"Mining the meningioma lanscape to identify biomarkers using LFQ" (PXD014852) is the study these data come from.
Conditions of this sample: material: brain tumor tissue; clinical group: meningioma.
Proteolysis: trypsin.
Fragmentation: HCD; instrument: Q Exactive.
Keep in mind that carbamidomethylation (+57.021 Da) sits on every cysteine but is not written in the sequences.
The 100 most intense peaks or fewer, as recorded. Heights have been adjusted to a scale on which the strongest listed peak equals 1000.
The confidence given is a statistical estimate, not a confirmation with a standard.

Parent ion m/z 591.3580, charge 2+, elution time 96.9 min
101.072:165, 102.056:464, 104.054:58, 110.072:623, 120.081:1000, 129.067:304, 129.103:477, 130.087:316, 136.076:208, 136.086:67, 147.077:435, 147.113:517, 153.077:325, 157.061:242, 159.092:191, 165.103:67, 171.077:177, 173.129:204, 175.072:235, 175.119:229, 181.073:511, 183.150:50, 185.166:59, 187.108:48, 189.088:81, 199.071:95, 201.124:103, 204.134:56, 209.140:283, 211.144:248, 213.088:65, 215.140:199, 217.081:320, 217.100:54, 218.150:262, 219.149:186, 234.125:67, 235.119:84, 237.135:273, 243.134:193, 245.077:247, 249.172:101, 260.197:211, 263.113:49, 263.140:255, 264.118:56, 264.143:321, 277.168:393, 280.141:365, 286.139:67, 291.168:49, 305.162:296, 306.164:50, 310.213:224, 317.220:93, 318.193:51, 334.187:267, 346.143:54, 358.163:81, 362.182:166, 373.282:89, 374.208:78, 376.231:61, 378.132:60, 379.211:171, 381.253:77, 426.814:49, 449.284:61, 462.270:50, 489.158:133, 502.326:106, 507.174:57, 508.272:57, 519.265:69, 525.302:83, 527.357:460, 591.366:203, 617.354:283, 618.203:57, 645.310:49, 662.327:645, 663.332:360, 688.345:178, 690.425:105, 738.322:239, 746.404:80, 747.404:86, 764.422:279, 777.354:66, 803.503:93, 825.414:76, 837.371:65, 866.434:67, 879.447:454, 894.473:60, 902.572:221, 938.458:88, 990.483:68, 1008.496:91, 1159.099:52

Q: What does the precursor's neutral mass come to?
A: 1180.701 Da, calculated as (m/z − 1.00728) × 2.

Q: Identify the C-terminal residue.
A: Residue: lysine (K).

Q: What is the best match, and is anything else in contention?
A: [+43.0058]-HVVLYPLVAK
Probability correct: 90%
Alternative assignments: nothing close

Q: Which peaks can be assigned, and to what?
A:
110.072	immonium H
129.103	y1-H2O
130.087	y1-NH3
136.076	immonium Y
147.113	y1
153.077	a1
181.073	b1
201.124	y2-NH3
218.150	y2
280.141	b2
310.213	internal-PLV
317.220	y3
374.208	internal-LYP
379.211	b3
381.253	internal-PLVA
527.357	y5
690.425	y6
803.503	y7
902.572	y8

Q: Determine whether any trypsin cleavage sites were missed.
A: None were missed.

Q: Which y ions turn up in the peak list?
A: y1, y2, y3, y5, y6, y7 and y8.

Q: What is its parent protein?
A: AH receptor-interacting protein (AIP, O00170), residues 94 to 103.